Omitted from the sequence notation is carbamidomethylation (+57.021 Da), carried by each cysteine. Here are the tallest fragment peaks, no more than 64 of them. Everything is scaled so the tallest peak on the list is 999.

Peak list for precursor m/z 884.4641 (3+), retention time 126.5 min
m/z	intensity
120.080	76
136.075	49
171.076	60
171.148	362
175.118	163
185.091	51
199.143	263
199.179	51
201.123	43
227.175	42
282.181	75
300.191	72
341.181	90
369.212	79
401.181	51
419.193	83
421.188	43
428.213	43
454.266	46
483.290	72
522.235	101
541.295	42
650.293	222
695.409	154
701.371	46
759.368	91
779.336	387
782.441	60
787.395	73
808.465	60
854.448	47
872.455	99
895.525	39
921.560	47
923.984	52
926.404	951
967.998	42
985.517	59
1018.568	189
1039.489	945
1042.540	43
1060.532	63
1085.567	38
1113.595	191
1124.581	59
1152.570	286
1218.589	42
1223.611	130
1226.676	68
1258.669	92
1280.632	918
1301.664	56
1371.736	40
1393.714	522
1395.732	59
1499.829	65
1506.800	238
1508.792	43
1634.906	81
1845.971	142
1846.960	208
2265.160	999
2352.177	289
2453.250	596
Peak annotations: F immonium at 120.080, a2 at 171.148, y1 at 175.118, int(SP) at 185.091, b2 at 199.143, int(IL-CO) at 199.179, int(VT) at 201.123, int(IL) at 227.175, b3-H2O at 282.181, b3 at 300.191, int(PDK) at 341.181, b4-H2O at 369.212, int(SPSF) at 419.193, y3 at 421.188, int(SPDK) at 428.213, int(PDKI) at 454.266, y4 at 522.235, y5 at 650.293, y6 at 779.336, b8-H2O at 787.395, y16^2 at 923.984, y7 at 926.404, y8 at 1039.489, y20-NH3^2 at 1124.581, y9 at 1152.570, y10 at 1223.611, b12 at 1258.669, y11 at 1280.632, b13 at 1371.736, y12 at 1393.714, b15 at 1499.829, y13 at 1506.800, y14 at 1634.906, y16 at 1846.960, y20 at 2265.160, y21 at 2352.177, y22 at 2453.250
Call: VVTSPSFSPDKILGAILFEQTMDR - 0.99
PTMs: none | Elemental formula: C119H191N29O37S | Matched intensity: 82% | Protein: Fructose-bisphosphate aldolase class 1 (fda, P67472) | Residues: 57-80 | Taxon: Staphylococcus aureus

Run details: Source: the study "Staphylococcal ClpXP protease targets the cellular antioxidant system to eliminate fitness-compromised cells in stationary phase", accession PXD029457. Sample source (organism): Staphylococcus aureus. Proteins were subjected to digestion with trypsin. Which instrument? Orbitrap Fusion Lumos.